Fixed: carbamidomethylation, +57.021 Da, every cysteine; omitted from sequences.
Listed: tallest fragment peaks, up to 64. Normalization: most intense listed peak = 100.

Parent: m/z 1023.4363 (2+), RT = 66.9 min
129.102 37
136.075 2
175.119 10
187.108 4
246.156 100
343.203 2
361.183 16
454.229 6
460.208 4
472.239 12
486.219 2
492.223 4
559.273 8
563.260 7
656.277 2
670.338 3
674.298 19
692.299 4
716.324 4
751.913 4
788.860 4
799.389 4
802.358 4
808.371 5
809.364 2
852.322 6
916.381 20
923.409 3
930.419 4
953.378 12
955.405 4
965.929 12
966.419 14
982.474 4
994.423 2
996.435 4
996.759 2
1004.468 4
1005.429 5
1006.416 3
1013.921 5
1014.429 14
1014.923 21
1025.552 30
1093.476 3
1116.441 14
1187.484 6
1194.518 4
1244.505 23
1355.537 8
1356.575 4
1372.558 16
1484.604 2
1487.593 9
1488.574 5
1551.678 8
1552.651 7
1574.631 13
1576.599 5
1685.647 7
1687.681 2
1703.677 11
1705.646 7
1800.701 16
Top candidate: DVKESDQGAYTCEAMN(deam)AR
Match probability: 99%
Modifications: deamidation on N16; Formula: C81H128N24O34S2; Error: +5.6 ppm; Cleavages seen: 17 of 17; Protein's organism: Homo sapiens; Measured neutral mass: 2044.858 Da; Residues whose order the peaks leave open: none
Annotated peaks:
ion	m/z
imm(Y)	136.075
y1	175.119
a2	187.108
y2	246.156
b3	343.203
y3	361.183
b4-H2O	454.229
b4	472.239
y4	492.223
b5	559.273
y5	563.260
b6	674.298
y6	692.299
b7	802.358
y7	852.322
y16(2+)	916.381
b9	930.419
y8	953.378
y17(2+)	965.929
prec-H2O(2+)	1014.429
prec-NH3(2+)	1014.923
b10	1093.476
y9	1116.441
y10	1187.484
b11	1194.518
y11	1244.505
y12-NH3	1355.537
y12	1372.558
y13	1487.593
y14	1574.631
y15	1703.677
b16	1800.701

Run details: Species: Homo sapiens. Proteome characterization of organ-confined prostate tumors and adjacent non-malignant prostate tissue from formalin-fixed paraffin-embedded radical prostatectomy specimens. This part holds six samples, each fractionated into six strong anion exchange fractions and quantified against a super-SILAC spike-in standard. Digestion: trypsin. Fragmentation technique: HCD.